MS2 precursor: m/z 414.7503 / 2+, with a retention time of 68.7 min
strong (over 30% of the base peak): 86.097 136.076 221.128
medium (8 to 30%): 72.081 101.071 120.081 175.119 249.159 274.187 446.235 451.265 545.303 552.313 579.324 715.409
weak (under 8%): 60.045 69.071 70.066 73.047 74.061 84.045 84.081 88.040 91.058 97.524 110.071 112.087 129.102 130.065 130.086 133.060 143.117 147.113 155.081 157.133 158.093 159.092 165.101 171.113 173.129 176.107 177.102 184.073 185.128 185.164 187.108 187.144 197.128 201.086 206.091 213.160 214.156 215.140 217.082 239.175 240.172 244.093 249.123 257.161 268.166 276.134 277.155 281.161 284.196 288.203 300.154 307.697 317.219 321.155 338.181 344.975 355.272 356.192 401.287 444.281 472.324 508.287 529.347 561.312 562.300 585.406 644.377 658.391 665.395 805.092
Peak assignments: 86.097 (imm. L/I), 274.187 (y2), 175.119 (y1), 715.409 (y7), 72.081 (imm. V), 545.303 (y5), 446.235 (y4), 171.113 (b2), 284.196 (b3), 185.164 (internal LV-CO), 658.391 (y6), 143.117 (a2), 158.093 (y1-NH3), 88.040 (imm. D), 213.160 (internal LV), 112.087 (imm. R-NH3), 257.161 (y2-NH3)
Best match: IGLVGDVR 99%
Modified residues: none
Formula: C36H65N11O11
Matched intensity: 42%
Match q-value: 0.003
Measured neutral mass: 827.486 Da
Residues the ladder does not order: G5-D6

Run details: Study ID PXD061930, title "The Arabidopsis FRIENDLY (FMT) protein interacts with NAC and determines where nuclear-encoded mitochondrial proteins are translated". Organism: Arabidopsis thaliana. The study asks which proteins are near the Arabidopsis FRIENDLY (FMT) protein during translation, using TurboID proximity labelling. Seedlings expressing Turbo-FMT or the Turbo-YFP control were labelled with biotin, with or without prior cycloheximide to block translation. Biotinylated proteins were purified and identified by LC-MS/MS. Sample details: material: seedlings; time: 8 days growth, 6 h biotin labelling; medium: liquid medium; extract: streptavidin-purified biotinylated proteins, on-bead trypsin digest. Peptides were produced with trypsin as the protease. Analysis was carried out on Q Exactive Plus.